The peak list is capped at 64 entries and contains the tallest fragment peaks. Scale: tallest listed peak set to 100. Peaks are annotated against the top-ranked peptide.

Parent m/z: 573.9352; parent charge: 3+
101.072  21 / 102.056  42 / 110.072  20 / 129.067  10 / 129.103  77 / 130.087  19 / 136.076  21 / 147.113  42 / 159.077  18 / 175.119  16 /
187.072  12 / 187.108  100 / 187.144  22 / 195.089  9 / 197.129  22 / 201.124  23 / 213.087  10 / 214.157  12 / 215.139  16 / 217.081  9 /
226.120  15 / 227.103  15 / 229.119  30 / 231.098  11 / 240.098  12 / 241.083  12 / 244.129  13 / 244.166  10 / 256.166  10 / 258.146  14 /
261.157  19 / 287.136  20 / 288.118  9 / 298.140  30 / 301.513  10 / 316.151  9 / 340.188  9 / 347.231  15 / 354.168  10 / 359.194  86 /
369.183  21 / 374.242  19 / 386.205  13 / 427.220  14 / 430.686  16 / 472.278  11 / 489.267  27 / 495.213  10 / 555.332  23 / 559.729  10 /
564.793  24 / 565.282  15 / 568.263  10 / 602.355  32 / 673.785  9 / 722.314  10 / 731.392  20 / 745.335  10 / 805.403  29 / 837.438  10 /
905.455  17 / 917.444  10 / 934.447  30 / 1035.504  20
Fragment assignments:
147.11	y(1) +K
261.16	y(2) +N
374.24	y(3) +L
489.27	y(4) +D
602.36	y(5) +L
731.39	y(6) +E
244.13	b(2) +DK
745.34	b(6)
430.69	b(7)^2+ +D
495.21	b(8)^2+ +E
559.73	b(9)^2+ +E
673.79	b(11)^2+ +LD
129.10	y(1)-H2O
130.09	y(1)-NH3
226.12	b(2)-H2O
227.10	b(2)-NH3
568.26	precursor-NH3^3+
102.06	imm. E
Top hit: DKKEEDDEELDLNK
How sure: very strong
PTMs: none
Chemical formula: C70H114N18O32
Calculated mass: 1718.7847 Da
Mass error: -0.5 ppm
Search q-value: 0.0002
Residues whose order the peaks leave open: D1-K2, K3-D6

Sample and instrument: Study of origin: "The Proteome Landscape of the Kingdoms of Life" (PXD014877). Sample conditions: organism: Gallus gallus; fraction: high-pH fraction 7. The sample was digested using trypsin. Spectra were recorded on Q Exactive using HCD fragmentation.